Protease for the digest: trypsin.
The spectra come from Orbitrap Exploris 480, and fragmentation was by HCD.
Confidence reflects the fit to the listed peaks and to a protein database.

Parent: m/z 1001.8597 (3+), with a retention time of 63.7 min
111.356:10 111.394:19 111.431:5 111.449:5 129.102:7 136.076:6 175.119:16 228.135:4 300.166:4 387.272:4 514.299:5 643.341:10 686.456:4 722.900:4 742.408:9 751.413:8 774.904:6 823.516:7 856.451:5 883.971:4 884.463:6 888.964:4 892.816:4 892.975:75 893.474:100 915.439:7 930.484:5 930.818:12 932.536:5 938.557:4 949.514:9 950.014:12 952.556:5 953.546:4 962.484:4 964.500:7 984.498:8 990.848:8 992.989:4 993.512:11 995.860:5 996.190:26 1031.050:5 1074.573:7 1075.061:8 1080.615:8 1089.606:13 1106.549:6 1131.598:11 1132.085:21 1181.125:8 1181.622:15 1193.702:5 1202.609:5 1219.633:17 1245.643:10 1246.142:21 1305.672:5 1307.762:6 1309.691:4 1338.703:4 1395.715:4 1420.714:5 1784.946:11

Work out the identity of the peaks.
y16++ iso1 at 893.474; y16++ at 892.975; prec-NH3+++ at 996.190; y22++ iso1 at 1246.142; b11 at 1219.633; y1 at 175.119; y21++ iso1 at 1181.622; y25+++ iso1 at 930.818; y17++ iso1 at 950.014; y20++ at 1131.598; y16 at 1784.946; y22++ at 1245.643; b6 at 643.341; y17++ at 949.514; b7 at 742.408; y9 at 1080.615; y13++ at 751.413; y21++ at 1181.125; y7 at 823.516; y19++ at 1074.573; b10 at 1106.549; y16-NH3++ at 884.463; imm Y at 136.076; b5 at 514.299; y10 at 1193.702; b11-NH3 at 1202.609; y8 at 952.556; y25+++ at 930.484; b8 at 856.451; y18++ at 1031.050; prec-H2O+++ at 995.860; y3 at 387.272; internal NL at 228.135; y12++ at 722.900; y6 at 686.456; b18++ at 962.484; internal NGK at 300.166; y16-H2O++ at 883.971; y23++ at 1309.691

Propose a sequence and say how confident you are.
LTNGKEVNSYIPGEGHNLQEHSIVLVR
Assignment confidence: secure